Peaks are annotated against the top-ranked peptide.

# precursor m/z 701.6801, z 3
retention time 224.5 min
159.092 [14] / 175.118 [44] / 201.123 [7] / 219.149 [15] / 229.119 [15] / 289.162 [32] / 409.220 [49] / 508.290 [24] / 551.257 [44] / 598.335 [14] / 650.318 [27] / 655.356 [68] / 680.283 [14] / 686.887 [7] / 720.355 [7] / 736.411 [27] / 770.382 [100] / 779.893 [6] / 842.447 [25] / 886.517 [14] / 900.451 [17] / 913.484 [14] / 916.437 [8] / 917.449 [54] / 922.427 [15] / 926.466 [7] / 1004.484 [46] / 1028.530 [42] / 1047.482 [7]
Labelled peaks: 175.118 y1+, 409.220 y3+, 508.290 y4+, 655.356 y5+, 770.382 y6+, 917.449 y7+, 1004.484 y8+, 598.335 b6+, 842.447 b8+, 913.484 b9+, 1028.530 b10+
Rank 1: GAAERLPFADASFDFVFSR - very high, 99%
Modifications: none; Formula: C97H139N25O28; Intensity explained: 63%; Bond coverage: 11 of 18; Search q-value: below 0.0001; From protein: Methlytransferase, UbiE/COQ5 family (PP_1987, Q88LE6); Taxon: Pseudomonas putida; Precursor neutral mass: 2102.018 Da

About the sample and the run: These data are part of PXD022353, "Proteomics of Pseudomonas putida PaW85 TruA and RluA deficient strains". In terms of species, the sample is from Pseudomonas putida KT2440. Sample conditions: strain: PaW85 (KT2440 isogenic); material: whole cells; genotype: rluA deletion; medium: M9 glucose + casamino acids; time: mid-log phase. Cleaved with trypsin. Spectra were acquired on LTQ Orbitrap XL.